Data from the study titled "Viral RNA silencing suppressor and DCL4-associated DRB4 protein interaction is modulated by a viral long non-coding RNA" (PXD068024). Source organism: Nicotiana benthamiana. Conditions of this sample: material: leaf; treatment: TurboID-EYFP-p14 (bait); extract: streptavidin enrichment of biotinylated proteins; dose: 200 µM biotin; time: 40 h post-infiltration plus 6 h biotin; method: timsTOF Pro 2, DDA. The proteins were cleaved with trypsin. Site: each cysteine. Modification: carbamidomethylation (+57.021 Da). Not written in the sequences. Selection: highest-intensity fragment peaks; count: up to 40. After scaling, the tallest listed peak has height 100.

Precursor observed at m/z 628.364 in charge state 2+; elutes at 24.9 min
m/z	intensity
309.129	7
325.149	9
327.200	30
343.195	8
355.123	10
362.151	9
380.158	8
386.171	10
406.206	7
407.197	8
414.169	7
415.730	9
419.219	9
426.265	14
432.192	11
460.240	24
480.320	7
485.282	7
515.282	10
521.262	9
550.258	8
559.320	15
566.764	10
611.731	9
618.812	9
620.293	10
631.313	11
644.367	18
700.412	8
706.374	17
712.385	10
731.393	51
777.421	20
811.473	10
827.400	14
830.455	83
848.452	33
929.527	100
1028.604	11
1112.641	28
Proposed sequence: NLVVVSSPELAK (90%)
Modifications: none; Elemental formula: C56H98N14O18; Cleavages seen: 5 of 11; Neutral mass: 1254.713 Da
Explained peaks:
- 327.200: b3
- 415.730: y8 2+
- 426.265: b4
- 644.367: y6
- 731.393: y7
- 830.455: y8
- 929.527: y9
- 1028.604: y10